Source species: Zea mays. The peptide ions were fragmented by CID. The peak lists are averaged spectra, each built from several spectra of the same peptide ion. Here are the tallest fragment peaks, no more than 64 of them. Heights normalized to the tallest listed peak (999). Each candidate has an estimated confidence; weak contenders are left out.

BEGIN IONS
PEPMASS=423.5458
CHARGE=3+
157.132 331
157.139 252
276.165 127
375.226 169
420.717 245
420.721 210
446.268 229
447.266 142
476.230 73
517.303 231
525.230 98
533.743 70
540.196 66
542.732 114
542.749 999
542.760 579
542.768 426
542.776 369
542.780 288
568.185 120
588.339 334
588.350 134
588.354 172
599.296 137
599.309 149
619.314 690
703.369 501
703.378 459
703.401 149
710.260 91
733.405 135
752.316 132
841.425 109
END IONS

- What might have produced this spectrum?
  1. AIDEHDAAAVTR [very high]

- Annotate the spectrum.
  157.132,a(2)
276.165,y(2)
375.226,y(3)
420.721,y(8)^2+
446.268,y(4)
447.266,y(4) 13C
476.230,y(9)-H2O^2+
517.303,y(5)
533.743,y(10)-H2O^2+
542.760,y(10)^2+
588.350,y(6)
599.296,y(11)^2+
703.378,y(7)
752.316,b(7)

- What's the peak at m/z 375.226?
  m/z 375.226, ion y(3), the last 3 residues (VTR), charge 1+.

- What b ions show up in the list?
  b7.

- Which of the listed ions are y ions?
  y2, y3, y4, y5, y6, y7, y8, y10 and y11.